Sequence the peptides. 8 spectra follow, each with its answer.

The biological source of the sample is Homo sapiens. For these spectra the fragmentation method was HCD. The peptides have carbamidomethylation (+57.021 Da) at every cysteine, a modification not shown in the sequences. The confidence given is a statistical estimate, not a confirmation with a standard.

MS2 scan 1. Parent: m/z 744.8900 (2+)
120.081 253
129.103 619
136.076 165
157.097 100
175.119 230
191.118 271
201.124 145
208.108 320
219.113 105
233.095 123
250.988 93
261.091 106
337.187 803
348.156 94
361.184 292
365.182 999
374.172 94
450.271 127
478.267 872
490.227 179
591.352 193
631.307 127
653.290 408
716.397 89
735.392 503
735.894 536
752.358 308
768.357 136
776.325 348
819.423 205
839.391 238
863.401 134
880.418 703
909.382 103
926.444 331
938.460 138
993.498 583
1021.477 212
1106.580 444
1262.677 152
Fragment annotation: y(1) at 175.119 | y(3) at 361.184 | y(4) at 490.227 | y(5) at 653.290 | y(6) at 752.358 | y(7) at 880.418 | y(8) at 993.498 | y(9) at 1106.580 | y(11) at 1262.677 | b(4)-H2O at 365.182 | b(5)-H2O at 478.267 | b(6)-H2O at 591.352 | internal GV-CO at 129.103 | internal GV at 157.097 | immonium Y at 136.076
Top candidate: Q[Deamidated]PGVLIQVYEGER, probability 85%; else QPGVLIQVYEGER selected as M+1, probability 15%
Deamidation and a 13C precursor both add about 1 Da.
Precursor mass error: +2.3 ppm
Explained intensity: 53%
Precursor neutral mass: 1487.765 Da
Order taken from the database: Q1-P2, G3-V4, G11-E12

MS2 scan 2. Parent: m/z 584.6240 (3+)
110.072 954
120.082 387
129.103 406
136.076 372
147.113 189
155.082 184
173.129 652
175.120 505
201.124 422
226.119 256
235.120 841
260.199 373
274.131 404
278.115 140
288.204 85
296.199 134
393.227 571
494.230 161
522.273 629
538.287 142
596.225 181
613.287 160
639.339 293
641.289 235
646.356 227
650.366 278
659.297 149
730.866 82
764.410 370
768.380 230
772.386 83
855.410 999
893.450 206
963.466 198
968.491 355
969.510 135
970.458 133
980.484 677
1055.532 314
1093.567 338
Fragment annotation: y(1) at 175.120 | y(3) at 393.227 | y(4) at 522.273 | y(5) at 650.366 | y(6) at 764.410 | y(7) at 893.450 | y(8) at 980.484 | y(9) at 1093.567 | y(12)++ at 730.866 | b(2) at 235.120 | b(6) at 659.297 | b(7) at 772.386 | y(8)-NH3 at 963.466 | y(9)-H2O++ at 538.287 | b(3)-H2O at 274.131 | b(6)-H2O at 641.289 | internal PG at 155.082 | internal LS-CO at 173.129 | internal LS at 201.124 | internal GYG at 278.115 | immonium H at 110.072 | immonium F at 120.082 | immonium Y at 136.076
Top candidate: HPGYGFLSENKEFAR, probability 99%
Precursor mass error: +4.2 ppm
Explained intensity: 66%
Precursor neutral mass: 1750.850 Da
Order taken from the database: H1-P2, Y4-F6, F13-A14

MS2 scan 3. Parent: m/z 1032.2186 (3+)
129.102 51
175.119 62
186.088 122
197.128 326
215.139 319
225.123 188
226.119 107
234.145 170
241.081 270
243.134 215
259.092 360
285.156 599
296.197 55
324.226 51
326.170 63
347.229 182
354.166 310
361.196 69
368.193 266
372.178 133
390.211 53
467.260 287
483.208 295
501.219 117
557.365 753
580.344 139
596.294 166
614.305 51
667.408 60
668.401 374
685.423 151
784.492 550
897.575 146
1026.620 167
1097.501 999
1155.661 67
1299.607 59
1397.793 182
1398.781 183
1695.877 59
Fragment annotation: y(2) at 234.145 | y(3) at 347.229 | y(5) at 557.365 | y(6) at 685.423 | y(7) at 784.492 | y(8) at 897.575 | y(9) at 1026.620 | y(10) at 1155.661 | y(12) at 1397.793 | y(1)-H2O at 129.102 | y(6)-H2O at 667.408 | y(6)-NH3 at 668.401 | internal PII at 324.226 | internal ELE-H2O at 354.166 | internal ELE at 372.178 | internal ELEE at 501.219
Top candidate: [Carbamyl]-HQDADIEDFKAKKKELEEIVQPIISK, probability 90%
Precursor mass error: -0.2 ppm
Explained intensity: 39%
Precursor neutral mass: 3093.634 Da
Order taken from the database: H1-K14, E15-L16, P22-I23, S25-K26

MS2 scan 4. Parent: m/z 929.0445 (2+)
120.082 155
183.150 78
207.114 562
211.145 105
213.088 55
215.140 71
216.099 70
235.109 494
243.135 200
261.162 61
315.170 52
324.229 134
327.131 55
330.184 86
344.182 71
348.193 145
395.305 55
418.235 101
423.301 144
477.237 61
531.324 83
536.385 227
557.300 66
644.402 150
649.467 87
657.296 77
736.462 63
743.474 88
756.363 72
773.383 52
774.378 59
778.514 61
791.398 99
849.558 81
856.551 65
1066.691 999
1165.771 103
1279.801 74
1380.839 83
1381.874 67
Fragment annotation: y(4) at 418.235 | y(5) at 531.324 | y(6) at 644.402 | y(7) at 743.474 | y(8) at 856.551 | y(10) at 1066.691 | y(11) at 1165.771 | y(12) at 1279.801 | y(13) at 1380.839 | b(2) at 235.109 | b(3) at 348.193 | b(4) at 477.237 | b(7) at 791.398 | b(3)-H2O at 330.184 | b(7)-H2O at 773.383 | b(7)-NH3 at 774.378 | a(2) at 207.114 | internal PL-CO at 183.150 | internal PL at 211.145 | internal LE-CO at 215.140 | internal TN at 216.099 | internal LE at 243.135 | internal FL at 261.162 | internal TNV at 315.170 | internal PLL at 324.229 | internal LET at 344.182 | internal VPLL at 423.301 | internal PLLVL at 536.385 | internal PLLVLI at 649.467 | immonium F at 120.082
Top candidate: SFLETNVPLLVLIEAAK, probability 99%
Precursor mass error: +4.6 ppm
Explained intensity: 88%
Precursor neutral mass: 1856.074 Da
Order taken from the database: S1-F2, P8-L9, E14-K17

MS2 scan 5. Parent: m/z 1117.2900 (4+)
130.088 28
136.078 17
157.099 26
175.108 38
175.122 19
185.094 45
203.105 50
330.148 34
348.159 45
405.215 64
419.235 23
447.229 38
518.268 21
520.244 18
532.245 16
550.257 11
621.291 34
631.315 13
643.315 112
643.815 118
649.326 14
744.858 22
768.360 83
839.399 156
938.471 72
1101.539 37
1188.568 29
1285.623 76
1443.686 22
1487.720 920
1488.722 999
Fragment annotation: y(1) at 175.122 | y(3) at 405.215 | y(4) at 520.244 | y(5) at 621.291 | y(6) at 768.360 | y(7) at 839.399 | y(8) at 938.471 | y(9) at 1101.539 | y(10) at 1188.568 | y(11) at 1285.623 | y(11)++ at 643.315 | y(13) at 1487.720 | internal VG at 157.099 | internal TT-CO at 175.108 | internal PS at 185.094 | internal TT at 203.105 | internal PSY-H2O at 330.148 | internal PSY at 348.159 | internal VAFT at 419.235 | internal PSYV at 447.229 | internal PSYVA at 518.268 | immonium Y at 136.078 | y(11)++ isotope at 643.815 | y(13) isotope at 1488.722
Top candidate: DLGTTYSCVGVFQQGRVEILANDQGNRTTPSYVAFTDTER, probability 90%
Precursor mass error: +1.4 ppm
Explained intensity: 96%
Precursor neutral mass: 4465.131 Da
Order taken from the database: D1-R27, T38-E39

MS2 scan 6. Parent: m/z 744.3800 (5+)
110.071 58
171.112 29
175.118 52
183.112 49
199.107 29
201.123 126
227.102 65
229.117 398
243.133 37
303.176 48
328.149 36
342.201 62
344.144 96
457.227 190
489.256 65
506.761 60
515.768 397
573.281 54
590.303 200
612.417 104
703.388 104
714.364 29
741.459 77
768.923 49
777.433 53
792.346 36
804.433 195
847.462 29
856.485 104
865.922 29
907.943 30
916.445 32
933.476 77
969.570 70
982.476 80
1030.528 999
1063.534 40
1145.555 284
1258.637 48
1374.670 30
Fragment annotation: y(1) at 175.118 | y(2) at 303.176 | y(3) at 489.256 | y(4) at 590.303 | y(5) at 703.388 | y(6) at 804.433 | y(7) at 933.476 | y(8) at 1030.528 | y(8)++ at 515.768 | y(9) at 1145.555 | y(9)++ at 573.281 | y(10) at 1258.637 | b(2) at 243.133 | y(7)-NH3 at 916.445 | y(8)-H2O++ at 506.761 | internal PT-CO at 171.112 | internal PT at 199.107 | internal LD-CO at 201.123 | internal PE at 227.102 | internal LD at 229.117 | internal PET at 328.149 | internal LDI at 342.201 | internal DID at 344.144 | internal LDID at 457.227
Top candidate: IEKTDPTTLTDEEINRFARLDIDPETITWQR selected as M+1, probability 90%
Explained intensity: 81%
Precursor neutral mass: 3716.864 Da (M+1 peak)
Order taken from the database: I1-E2, K3-D21

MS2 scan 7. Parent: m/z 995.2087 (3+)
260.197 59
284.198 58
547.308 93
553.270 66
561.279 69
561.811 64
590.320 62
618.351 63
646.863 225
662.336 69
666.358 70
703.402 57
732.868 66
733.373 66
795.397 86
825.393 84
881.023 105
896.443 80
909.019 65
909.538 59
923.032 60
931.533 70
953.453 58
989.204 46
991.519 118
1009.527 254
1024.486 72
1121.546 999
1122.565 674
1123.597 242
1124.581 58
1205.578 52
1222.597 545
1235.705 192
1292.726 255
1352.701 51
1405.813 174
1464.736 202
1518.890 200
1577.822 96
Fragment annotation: y(2) at 260.197 | y(5) at 547.308 | y(6) at 662.336 | y(7) at 825.393 | y(8) at 953.453 | y(9) at 1024.486 | y(10) at 1121.546 | y(10)++ at 561.279 | y(11) at 1222.597 | b(11) at 1123.597 | b(17)++ at 881.023 | y(11)-NH3 at 1205.578 | b(18)-NH3++ at 923.032 | p-NH3+++ at 989.204 | internal ILG at 284.198
Top candidate: KSALSGHLETVILGLLKTPAQYDASELK selected as M+1, probability 90%
Explained intensity: 44%
Precursor neutral mass: 2982.604 Da (M+1 peak)
Order taken from the database: K1-V11, I12-K17, A24-E26, L27-K28

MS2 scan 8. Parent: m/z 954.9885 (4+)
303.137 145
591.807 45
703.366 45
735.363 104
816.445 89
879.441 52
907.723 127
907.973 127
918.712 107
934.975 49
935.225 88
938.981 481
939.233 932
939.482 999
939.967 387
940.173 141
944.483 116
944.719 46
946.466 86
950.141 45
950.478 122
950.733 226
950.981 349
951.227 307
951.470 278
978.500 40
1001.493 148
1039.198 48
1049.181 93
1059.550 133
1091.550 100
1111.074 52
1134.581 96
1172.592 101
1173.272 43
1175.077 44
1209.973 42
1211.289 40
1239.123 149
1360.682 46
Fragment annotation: y(6) at 703.366 | y(7) at 816.445 | y(10)++ at 591.807 | y(19)++ at 1059.550 | y(22)++ at 1239.123 | y(26)+++ at 939.482 | y(30)+++ at 1091.550 | y(31)+++ at 1134.581 | y(33)+++ at 1209.973 | y(33)++++ at 907.723 | b(2) at 303.137 | b(8) at 1001.493 | b(13)++ at 735.363 | p-CH4SO++++ at 938.981 | p-H2O++++ at 950.478 | p-NH3++++ at 950.733 | y(33)++++ isotope at 907.973 | p-CH4SO++++ isotope at 939.233 | p-NH3++++ isotope at 950.981 | p-NH3++++ 2nd isotope at 951.227 | p-NH3++++ 3rd isotope at 951.470
Top candidate: [Acetyl]-M[Oxidation]LLEKDVNPGGKEETPGQRPAVTETHQLAELNEK, probability 90%
Precursor mass error: +6.5 ppm
Explained intensity: 76%
Precursor neutral mass: 3815.925 Da
Order taken from the database: K5-N8, P9-K12, E14-T15, P16-E24, T25-Q27, A29-K34